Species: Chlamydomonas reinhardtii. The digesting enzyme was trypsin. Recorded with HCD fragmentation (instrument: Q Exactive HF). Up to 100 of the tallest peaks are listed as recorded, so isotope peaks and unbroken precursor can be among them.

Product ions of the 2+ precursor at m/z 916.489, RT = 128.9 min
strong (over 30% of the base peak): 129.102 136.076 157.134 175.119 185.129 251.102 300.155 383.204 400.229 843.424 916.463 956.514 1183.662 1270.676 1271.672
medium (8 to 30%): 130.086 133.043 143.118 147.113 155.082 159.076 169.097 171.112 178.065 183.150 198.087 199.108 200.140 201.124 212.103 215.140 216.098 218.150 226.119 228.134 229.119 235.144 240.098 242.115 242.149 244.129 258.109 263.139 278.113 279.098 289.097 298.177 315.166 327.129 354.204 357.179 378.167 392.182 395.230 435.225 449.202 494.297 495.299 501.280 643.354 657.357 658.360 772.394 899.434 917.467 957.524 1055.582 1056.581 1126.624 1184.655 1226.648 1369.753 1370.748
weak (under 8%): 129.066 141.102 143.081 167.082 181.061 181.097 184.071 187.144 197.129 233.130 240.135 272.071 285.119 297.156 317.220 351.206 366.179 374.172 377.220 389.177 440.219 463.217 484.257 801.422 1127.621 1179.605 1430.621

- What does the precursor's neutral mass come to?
  M = (m/z − 1.00728) × 2 = 1830.963 Da.

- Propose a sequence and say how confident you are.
  ALDYVSGAVLAEAATPQR (almost certain)

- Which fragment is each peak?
  300.155 b3, 1270.676 y13, 136.076 Imm-Y, 1271.672 y13+i, 185.129 b2, 175.119 y1, 157.134 a2, 400.229 y3, 956.514 y9, 843.424 y8, 251.102 internal DY-CO, 383.204 y3-NH3, 643.354 y6, 1369.753 y14, 1055.582 y10, 226.119 internal PQ, 279.098 internal DY, 435.225 a4, 143.118 internal AV-CO, 216.098 internal SGA, 378.167 internal DYV, 171.112 internal AV, 315.166 internal VSGA, 501.280 y4, 772.394 y7, 1056.581 y10+i, 957.524 y9+i, 235.144 internal YV-CO, 228.134 internal GAV, 229.119 internal LD, 1126.624 y11, 1370.748 y14+i, 244.129 internal VSG, 201.124 internal LD-CO, 263.139 internal YV, 198.087 internal SGA-H2O, 199.108 internal TP, 392.182 internal LDY, 463.217 b4, 129.066 internal GA, 484.257 y4-NH3, 1127.621 y11+i, 181.097 internal TP-H2O, 143.081 internal AA

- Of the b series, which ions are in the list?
  b2, b3 and b4.